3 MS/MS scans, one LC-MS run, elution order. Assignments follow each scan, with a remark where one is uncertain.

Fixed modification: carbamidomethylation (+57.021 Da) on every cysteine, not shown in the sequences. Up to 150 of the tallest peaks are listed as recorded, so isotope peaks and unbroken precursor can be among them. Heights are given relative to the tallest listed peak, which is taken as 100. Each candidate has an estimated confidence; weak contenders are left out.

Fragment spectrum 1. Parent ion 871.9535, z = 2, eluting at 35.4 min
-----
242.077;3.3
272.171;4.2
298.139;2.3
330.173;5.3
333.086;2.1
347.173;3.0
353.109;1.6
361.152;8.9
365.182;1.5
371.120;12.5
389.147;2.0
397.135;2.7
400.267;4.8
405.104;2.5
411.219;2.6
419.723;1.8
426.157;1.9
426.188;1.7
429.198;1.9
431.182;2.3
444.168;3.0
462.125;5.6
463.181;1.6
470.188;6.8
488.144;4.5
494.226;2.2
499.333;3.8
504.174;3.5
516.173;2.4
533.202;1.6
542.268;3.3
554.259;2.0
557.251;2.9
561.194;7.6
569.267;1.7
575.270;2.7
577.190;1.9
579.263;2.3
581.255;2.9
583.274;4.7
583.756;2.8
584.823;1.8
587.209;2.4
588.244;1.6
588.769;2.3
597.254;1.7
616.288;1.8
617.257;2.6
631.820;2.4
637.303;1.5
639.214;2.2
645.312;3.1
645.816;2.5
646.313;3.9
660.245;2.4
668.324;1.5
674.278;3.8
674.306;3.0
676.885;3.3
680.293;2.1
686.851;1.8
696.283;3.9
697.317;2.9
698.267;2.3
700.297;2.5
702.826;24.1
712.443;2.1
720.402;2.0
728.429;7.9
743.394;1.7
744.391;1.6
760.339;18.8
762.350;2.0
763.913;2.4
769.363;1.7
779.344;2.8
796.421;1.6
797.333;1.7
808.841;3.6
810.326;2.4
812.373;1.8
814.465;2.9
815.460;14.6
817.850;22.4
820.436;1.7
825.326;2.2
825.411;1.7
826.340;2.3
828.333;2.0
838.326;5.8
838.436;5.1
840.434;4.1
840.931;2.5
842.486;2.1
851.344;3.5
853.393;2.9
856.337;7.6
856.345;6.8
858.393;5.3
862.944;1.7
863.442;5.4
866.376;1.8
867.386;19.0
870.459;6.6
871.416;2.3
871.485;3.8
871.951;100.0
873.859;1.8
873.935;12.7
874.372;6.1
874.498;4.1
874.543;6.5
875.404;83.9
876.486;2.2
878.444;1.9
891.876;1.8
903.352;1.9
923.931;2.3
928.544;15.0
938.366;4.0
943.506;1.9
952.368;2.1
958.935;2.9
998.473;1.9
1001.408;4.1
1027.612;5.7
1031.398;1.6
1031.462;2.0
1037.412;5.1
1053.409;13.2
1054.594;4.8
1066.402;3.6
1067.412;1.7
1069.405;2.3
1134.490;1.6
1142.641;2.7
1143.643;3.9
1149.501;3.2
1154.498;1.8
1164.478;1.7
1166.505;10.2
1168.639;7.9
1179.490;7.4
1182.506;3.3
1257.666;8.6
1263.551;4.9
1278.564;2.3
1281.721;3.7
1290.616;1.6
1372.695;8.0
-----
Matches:
1) SESSALNNVENVVKPR	0.90
Peaks accounted for: y2 272.171; y3 400.267; b5-H2O 444.168; y4 499.333; b6-H2O 557.251; b6 575.270; y10^2 584.823; y12^2 676.885; y6 712.443; y13^2 720.402; y14^2 763.913; prec-H2O^2 862.944; prec-NH3^2 863.442; prec^2 871.951; b10 1031.462; y9 1054.594; y10 1168.639; y11 1281.721

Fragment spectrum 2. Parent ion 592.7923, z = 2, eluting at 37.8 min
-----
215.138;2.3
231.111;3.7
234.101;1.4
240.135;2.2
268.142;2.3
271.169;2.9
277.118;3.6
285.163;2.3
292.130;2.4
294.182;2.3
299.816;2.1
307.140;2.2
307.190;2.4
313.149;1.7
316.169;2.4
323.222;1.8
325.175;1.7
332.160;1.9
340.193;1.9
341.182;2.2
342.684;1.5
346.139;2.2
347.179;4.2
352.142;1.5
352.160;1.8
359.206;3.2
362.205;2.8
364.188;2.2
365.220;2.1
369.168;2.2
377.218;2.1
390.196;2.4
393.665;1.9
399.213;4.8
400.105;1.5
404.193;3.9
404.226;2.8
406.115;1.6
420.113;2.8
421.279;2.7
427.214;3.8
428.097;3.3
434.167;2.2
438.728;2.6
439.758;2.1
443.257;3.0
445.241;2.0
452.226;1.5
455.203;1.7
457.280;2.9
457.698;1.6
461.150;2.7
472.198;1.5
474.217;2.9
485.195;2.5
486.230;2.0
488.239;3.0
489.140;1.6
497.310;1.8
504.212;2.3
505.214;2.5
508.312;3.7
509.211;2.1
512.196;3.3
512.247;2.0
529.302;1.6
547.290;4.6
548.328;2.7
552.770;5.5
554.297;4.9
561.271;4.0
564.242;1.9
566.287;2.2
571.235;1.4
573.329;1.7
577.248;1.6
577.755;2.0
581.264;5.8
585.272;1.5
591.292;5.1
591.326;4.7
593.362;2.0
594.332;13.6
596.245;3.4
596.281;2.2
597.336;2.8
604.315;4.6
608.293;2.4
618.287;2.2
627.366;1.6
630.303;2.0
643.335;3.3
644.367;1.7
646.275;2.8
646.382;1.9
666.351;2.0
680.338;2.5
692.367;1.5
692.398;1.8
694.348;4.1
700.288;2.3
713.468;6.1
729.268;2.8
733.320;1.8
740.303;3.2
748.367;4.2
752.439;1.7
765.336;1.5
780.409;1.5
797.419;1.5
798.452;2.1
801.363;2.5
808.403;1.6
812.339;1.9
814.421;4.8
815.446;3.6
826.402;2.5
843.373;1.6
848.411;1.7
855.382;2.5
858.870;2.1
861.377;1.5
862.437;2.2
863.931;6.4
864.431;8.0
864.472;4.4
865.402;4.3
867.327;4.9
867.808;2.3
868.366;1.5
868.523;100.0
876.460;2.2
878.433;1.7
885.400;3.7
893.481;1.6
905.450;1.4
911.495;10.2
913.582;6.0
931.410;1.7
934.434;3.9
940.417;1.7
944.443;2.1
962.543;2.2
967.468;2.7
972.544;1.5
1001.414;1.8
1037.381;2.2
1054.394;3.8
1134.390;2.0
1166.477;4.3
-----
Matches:
1) [Acetyl]-ACPPILSPCK	0.40
Peaks accounted for: y2 307.140; y6^2 359.206; y7-NH3^2 399.213; y3 404.193; b5 581.264; y5 604.315; b6 694.348; y7-NH3 797.419; b8 878.433; y8-H2O 893.481; y8 911.495

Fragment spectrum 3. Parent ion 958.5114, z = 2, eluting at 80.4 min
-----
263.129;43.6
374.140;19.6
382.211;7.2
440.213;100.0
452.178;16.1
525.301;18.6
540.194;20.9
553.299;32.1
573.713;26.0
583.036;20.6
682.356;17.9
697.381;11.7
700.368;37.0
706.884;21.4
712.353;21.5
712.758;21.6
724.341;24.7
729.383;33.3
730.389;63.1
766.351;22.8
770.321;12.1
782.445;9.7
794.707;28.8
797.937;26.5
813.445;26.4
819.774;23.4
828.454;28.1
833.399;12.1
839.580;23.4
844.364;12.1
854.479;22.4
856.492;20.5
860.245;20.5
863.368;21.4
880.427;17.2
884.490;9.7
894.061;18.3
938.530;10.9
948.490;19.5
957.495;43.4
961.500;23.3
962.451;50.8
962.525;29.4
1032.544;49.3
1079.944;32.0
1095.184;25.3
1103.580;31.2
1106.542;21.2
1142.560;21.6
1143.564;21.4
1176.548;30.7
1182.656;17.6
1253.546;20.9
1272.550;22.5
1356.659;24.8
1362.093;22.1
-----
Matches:
1) [Delta:H(2)C(2)]-EGINIFLAGFVPTENLR	0.40
Peaks accounted for: b4 440.213; a5 525.301; b5 553.299; b6-H2O 682.356; b6 700.368; y6-NH3 712.353; y6 729.383; y13-NH3^2 730.389; b7 813.445; y7 828.454; a8 856.492; b8 884.490; y9 1032.544; y10 1103.580

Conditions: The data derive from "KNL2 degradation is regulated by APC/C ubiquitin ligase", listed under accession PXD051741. The analysed material came from Arabidopsis thaliana. Recorded for this sample: extract: IgG bead affinity purification, in-gel tryptic digest. The digest was prepared with trypsin. Instrument for these spectra: maXis.